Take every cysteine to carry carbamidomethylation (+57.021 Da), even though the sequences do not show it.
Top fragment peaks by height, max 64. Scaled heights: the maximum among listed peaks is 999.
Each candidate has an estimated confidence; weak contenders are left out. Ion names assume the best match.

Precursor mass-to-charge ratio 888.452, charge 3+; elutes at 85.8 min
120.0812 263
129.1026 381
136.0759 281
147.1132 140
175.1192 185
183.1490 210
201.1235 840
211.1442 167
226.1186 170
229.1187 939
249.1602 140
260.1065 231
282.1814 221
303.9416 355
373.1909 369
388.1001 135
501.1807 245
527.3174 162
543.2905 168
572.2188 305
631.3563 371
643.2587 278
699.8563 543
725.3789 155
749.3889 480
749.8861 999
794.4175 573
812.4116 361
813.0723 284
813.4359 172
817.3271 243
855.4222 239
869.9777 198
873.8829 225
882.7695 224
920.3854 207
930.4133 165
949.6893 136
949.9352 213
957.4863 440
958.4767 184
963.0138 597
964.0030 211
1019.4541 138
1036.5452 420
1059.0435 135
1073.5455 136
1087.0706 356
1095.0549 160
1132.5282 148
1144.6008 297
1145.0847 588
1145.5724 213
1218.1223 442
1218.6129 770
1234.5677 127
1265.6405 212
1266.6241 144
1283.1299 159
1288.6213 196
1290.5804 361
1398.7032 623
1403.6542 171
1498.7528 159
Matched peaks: 120.0812: imm. F | 136.0759: imm. Y | 175.1192: y1 | 201.1235: a2 | 229.1187: b2 | 543.2905: y9++ | 631.3563: y6 | 699.8563: y12++ | 749.3889: y13++ | 794.4175: y7 | 812.4116: y21+++ | 813.4359: y14++ | 869.9777: y15++ | 882.7695: precursor-NH3+++ | 957.4863: y8 | 963.0138: y17++ | 1036.5452: y18++ | 1087.0706: y19++ | 1218.1223: y21++ | 1265.6405: b11 | 1398.7032: y12
Candidates:
  VEFDTFGELKVPTDKYYGAQTVR (99%)
Theoretical neutral mass: 2662.3279 Da | Explained intensity: 45% | Bonds covered: 13 of 22 | Precursor neutral mass: 2662.334 Da

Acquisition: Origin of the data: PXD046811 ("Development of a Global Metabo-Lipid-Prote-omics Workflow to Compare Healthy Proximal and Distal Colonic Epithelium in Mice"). The sample under study is from Mus musculus. Sample details: genotype: wild type; health: healthy. Protease used: trypsin. MS2 spectra: HCD, acquired on Q Exactive HF-X.